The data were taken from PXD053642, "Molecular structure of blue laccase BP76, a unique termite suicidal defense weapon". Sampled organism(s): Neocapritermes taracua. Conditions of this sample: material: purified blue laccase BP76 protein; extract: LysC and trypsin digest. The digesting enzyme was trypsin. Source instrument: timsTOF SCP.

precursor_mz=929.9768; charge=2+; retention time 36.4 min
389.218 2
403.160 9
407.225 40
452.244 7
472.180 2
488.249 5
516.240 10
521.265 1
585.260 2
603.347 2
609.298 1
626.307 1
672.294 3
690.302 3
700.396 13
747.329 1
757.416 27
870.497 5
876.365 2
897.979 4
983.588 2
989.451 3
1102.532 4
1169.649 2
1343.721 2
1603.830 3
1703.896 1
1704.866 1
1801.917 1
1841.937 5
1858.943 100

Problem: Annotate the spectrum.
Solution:
mz,ion
407.225,y3
603.347,y5
700.396,y6
757.416,y7
870.497,y8
983.588,y9
1169.649,y11
1343.721,y13
1603.830,y15
1704.866,y16
1801.917,y17
403.160,b4
516.240,b5
690.302,b7
747.329,b8
876.365,b9
989.451,b10
1102.532,b11
452.244,b5-CH4SO
585.260,b6-H2O
626.307,b7-CH4SO
672.294,b7-H2O
488.249,a5
897.979,prec-CH4SO²⁺
1858.943,prec

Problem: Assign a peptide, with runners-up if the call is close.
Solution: GPTM[+15.9949]LSSGQ[+0.9840]LIGPPVPYK (secure)

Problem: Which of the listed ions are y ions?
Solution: y3, y5, y6, y7, y8, y9, y11, y13, y15, y16 and y17.